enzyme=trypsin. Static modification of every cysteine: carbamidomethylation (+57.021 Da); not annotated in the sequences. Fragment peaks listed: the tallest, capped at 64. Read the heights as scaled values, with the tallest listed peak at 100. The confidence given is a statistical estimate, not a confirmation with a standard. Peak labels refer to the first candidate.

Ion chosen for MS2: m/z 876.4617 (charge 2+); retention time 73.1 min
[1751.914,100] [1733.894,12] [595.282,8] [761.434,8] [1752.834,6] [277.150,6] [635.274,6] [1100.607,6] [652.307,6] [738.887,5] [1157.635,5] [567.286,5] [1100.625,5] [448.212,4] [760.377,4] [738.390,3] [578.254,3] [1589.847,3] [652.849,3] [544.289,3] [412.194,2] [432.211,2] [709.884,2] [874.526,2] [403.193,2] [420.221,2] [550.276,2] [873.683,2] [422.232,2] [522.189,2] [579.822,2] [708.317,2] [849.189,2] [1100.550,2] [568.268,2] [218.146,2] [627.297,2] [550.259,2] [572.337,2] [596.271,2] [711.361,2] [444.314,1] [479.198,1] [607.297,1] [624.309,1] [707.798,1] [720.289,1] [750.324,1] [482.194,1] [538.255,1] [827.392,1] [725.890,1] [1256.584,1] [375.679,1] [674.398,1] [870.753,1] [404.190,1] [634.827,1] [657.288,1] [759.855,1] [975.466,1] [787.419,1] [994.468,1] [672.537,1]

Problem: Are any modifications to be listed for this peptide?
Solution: The answer is no.

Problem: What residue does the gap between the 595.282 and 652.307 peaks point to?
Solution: Spacing 57.025 -> glycine (G), residue mass 57.021.

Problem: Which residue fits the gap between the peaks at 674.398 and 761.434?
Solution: With a residue mass of 87.032, serine (S) matches the gap of 87.036.

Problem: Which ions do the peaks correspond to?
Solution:
- y2, 218.146
- b2, 277.150
- a4, 420.221
- y4, 444.314
- b4, 448.212
- a5, 567.286
- b5-NH3, 578.254
- b5, 595.282
- a6, 624.309
- b6-NH3, 635.274
- b6, 652.307
- y12++, 652.849
- y6, 674.398
- y13++, 709.884
- y14++, 738.390
- y14++ M+1, 738.887
- y7, 761.434
- y8, 874.526
- y10, 1100.625
- y11, 1157.635
- parent, 1751.914

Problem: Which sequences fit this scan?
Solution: YLGNFGPEISETLLAK
Match probability: 99%

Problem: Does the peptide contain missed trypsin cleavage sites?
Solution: No.

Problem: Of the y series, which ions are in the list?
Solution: y2, y4, y6, y7, y8, y10, y11, y12, y13 and y14.

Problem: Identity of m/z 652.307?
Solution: The peak at m/z 652.307 is assigned to b6, which represents the first 6 residues (YLGNFG), charge 1+.

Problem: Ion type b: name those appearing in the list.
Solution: b2, b4, b5 and b6.